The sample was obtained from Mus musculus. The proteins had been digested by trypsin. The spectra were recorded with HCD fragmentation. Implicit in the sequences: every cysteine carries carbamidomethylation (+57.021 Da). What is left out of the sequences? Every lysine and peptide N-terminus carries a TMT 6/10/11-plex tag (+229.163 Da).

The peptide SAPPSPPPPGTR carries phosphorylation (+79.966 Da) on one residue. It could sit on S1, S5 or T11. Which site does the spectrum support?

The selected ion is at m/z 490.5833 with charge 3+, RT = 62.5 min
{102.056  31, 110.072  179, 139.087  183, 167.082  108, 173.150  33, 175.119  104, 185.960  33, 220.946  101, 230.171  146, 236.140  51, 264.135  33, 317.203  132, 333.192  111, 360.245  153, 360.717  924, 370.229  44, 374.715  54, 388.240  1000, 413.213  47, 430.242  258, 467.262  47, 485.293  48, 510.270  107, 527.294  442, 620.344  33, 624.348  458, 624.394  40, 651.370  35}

It is on S5, making the peptide SAPPS(ph)PPPPGTR. There is a fit between b1 at 317.203, b2 at 388.240 and b3 at 485.293 and S5, and none between b1 at 317.203, b2 at 388.240 and b3 at 485.293 and S1. The ions y4 at 430.242, y5 at 527.294 and y6 at 624.348 fit S5 and not T11.

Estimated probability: 99%
Ion assignments:
m/z 388.240: b2
m/z 624.348: y6
m/z 527.294: y5
m/z 430.242: y4
m/z 360.245: a2
m/z 230.171: intact tag
m/z 317.203: b1
m/z 333.192: y3
m/z 510.270: y5-NH3
m/z 175.119: y1
m/z 485.293: b3
m/z 413.213: y4-NH3
m/z 370.229: b2-H2O
m/z 651.370: b5-H3PO4